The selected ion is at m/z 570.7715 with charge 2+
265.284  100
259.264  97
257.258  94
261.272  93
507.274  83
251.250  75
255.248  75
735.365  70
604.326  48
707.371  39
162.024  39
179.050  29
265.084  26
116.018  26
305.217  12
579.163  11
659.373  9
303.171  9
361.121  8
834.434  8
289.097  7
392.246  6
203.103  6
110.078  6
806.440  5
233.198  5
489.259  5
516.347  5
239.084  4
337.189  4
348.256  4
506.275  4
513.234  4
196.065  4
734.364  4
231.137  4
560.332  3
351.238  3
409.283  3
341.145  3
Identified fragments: 179.05: y1+; 289.10: y2-H2O+; 305.22: cleaved tag; 392.25: b1+; 489.26: b2-H2O+; 507.27: b2+; 604.33: b3+; 707.37: a4+; 735.37: b4+; 806.44: a5+; 834.43: b5+
Interpretation: [TMTpro]-SDPMVQC[Carbamidomethyl], probability 99%
Calculated mass: 1139.5276 Da
Error: +0.8 ppm
Share of listed intensity explained: 30%
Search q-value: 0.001
Observed mass: 1139.528 Da

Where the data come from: The sample comes from Cricetulus griseus. Sample conditions: run type: fraction series; strain: CHO-K1 GS; material: cells; extract: tryptic peptides, high pH reversed-phase fraction; fraction: fraction 1. Peptides were produced with trypsin as the protease. Measured on timsTOF Pro.